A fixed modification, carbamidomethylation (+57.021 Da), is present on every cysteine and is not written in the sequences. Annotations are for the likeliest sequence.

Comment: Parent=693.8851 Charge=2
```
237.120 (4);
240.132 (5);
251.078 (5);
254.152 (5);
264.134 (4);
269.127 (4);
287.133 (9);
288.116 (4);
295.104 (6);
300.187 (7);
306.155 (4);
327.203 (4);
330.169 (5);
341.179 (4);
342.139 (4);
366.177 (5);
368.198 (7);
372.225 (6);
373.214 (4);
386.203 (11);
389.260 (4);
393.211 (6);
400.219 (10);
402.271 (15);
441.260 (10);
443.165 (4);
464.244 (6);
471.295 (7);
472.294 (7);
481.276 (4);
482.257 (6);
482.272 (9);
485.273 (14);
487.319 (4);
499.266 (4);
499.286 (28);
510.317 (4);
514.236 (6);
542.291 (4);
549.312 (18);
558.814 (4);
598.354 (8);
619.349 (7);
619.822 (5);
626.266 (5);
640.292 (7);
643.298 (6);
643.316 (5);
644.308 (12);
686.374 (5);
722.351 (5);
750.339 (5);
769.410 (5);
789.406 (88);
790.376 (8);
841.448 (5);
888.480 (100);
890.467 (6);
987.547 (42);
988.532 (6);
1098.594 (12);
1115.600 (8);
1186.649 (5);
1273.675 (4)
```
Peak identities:
* 402.271 = y4
* 789.406 = y8
* 888.480 = y9 +V
* 987.547 = y10 +V
* 1115.600 = y11 +Q
* 1186.649 = y12 +A
* 1273.675 = y13 +S
* 400.219 = b4
* 499.286 = b5 +V
* 598.354 = b6 +V
* 386.203 = y8-18^2
* 485.273 = y10-18^2
* 254.152 = b3-18
* 481.276 = b5-18
* 482.257 = b5-17
* 372.225 = a4
* 471.295 = a5
* 269.127 = SAQ-18 internal
* 287.133 = SAQ internal
* 288.116 = SEA internal
* 327.203 = QVV internal
Suggested sequence: LSAQVVGNSEALAK
P(correct): 0.99
Other candidates: n/a
PTMs: none; Chemical formula: C59H103N17O21; Calculated monoisotopic mass: 1385.7514 Da; Explained intensity: 60%; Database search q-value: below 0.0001; Measured neutral mass: 1385.756 Da; Stretches of unproven order: G7-E10, A11-K14

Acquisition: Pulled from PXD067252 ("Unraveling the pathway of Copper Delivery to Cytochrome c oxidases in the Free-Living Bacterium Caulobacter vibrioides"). The sample material stems from Caulobacter vibrioides NA1000. The sample: strain: NA1000; material: whole cells. Proteolysis: trypsin. The experiment used timsTOF Pro as its mass spectrometer.